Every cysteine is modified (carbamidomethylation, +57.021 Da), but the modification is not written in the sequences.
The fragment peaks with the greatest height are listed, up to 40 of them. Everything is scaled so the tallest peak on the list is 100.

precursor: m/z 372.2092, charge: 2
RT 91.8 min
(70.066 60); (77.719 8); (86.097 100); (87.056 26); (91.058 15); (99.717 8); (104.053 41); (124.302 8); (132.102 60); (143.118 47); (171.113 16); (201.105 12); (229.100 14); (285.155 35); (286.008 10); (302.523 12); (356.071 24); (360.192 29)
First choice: GLNVPML (prob. 95%)
Precursor mass error: -1.2 ppm
Intensity explained: 84%
Protein match: Urocanate hydratase (hutU, A0AAJ6ANV2)
Measured neutral mass: 742.404 Da
Annotated peaks: L/I immonium (86.097), y1 (132.102), P immonium (70.066), a2 (143.118), M immonium (104.053), b3 (285.155), y3 (360.192), N immonium (87.056), b2 (171.113), int. PM (229.100), int. PM-CO (201.105)

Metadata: The sample under study is from Microbacterium sp. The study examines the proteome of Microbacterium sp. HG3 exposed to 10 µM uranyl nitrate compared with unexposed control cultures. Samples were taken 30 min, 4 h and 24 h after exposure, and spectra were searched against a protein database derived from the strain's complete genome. Conditions of this sample: strain: HG3. Digested with trypsin. Instrument: Q Exactive HF.